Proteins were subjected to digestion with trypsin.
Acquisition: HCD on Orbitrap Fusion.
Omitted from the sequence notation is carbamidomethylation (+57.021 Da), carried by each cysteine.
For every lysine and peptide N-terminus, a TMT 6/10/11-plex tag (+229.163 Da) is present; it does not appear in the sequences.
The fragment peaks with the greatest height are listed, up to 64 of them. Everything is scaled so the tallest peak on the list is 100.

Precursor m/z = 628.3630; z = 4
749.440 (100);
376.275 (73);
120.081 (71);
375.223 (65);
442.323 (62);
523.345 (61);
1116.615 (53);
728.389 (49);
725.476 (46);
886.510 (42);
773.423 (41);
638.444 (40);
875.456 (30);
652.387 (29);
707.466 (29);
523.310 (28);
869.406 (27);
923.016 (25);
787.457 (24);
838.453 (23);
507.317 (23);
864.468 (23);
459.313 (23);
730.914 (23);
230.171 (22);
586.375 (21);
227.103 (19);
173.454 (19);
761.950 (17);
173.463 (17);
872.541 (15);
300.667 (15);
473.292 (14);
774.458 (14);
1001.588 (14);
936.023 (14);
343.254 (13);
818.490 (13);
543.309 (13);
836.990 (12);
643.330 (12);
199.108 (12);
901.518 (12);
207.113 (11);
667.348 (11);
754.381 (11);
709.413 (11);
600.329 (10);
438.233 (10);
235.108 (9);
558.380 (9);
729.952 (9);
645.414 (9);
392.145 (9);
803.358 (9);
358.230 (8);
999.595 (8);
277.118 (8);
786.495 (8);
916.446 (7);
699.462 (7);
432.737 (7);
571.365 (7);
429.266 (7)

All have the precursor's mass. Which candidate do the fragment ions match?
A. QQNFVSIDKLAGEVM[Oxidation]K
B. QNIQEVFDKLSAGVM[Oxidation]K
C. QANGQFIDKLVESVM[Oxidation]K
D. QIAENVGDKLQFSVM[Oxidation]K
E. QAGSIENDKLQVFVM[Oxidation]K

C = QANGQFIDKLVESVM[Oxidation]K.

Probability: 0.99
Matched peaks:
m/z 120.081: imm F
m/z 230.171: cleaved tag
m/z 358.230: b1+
m/z 376.275: y1+
m/z 429.266: b2+
m/z 459.313: y2-CH4SO+
m/z 523.310: y2+
m/z 543.309: b3+
m/z 558.380: y3-CH4SO+
m/z 586.375: internal-IDK
m/z 600.329: b4+
m/z 645.414: y4-CH4SO+
m/z 699.462: internal-IDKL
m/z 709.413: y4+
m/z 728.389: b5+
m/z 729.952: y9-CH4SO++
m/z 730.914: b9++
m/z 761.950: y9++
m/z 774.458: y5-CH4SO+
m/z 786.495: y10-CH4SO++
m/z 787.457: b10++
m/z 818.490: y10++
m/z 836.990: b11++
m/z 838.453: y5+
m/z 875.456: b6+
m/z 901.518: b12++
m/z 936.023: b13-H2O++